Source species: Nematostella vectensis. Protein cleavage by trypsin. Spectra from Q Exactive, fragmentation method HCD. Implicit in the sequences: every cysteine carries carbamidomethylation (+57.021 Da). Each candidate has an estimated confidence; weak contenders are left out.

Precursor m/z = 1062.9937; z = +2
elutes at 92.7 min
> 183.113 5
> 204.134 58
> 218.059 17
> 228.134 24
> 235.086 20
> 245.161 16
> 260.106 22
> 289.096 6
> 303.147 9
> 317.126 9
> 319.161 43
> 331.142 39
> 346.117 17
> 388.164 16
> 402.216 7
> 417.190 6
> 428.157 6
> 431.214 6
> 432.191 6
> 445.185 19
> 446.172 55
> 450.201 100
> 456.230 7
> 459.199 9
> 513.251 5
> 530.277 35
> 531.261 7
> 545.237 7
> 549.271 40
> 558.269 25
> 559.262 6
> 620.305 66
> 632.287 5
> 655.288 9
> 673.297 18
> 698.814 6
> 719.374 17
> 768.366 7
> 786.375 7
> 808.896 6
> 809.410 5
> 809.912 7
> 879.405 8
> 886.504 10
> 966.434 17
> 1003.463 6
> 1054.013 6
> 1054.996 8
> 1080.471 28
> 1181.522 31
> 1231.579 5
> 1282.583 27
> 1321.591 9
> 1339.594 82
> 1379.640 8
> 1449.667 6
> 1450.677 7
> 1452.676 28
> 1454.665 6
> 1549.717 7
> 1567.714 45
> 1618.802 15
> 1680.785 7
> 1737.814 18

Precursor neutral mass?
Neutral mass = 2 × (m/z − 1.00728) = 2123.973 Da.

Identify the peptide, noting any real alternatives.
GAVCGIDLGTTNSCVAVMDGK (secure)

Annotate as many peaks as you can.
204.134 y2; 218.059 internal-CG; 228.134 b3; 260.106 internal-VC; 317.126 internal-VCG; 319.161 y3; 331.142 internal-AVC; 388.164 b4; 417.190 a5; 432.191 y4-H2O; 445.185 b5; 446.172 internal-CGID; 450.201 y4; 530.277 a6; 531.261 y5-H2O; 549.271 y5; 558.269 b6; 620.305 y6; 655.288 b7-H2O; 673.297 b7; 719.374 y7; 768.366 b8-H2O; 786.375 b8; 879.405 y8; 966.434 y9; 1080.471 y10; 1181.522 y11; 1282.583 y12; 1321.591 y13-H2O; 1339.594 y13; 1452.676 y14; 1567.714 y15; 1680.785 y16; 1737.814 y17

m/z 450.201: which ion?
The peak at m/z 450.201 is the ion y4, which here means the last 4 residues (MDGK), charge 1+.

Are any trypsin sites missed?
No site was missed.

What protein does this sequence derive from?
Stress-70 protein, mitochondrial (NEMVEDRAFT_v1g86017, A7RLN7), residues 12 to 32.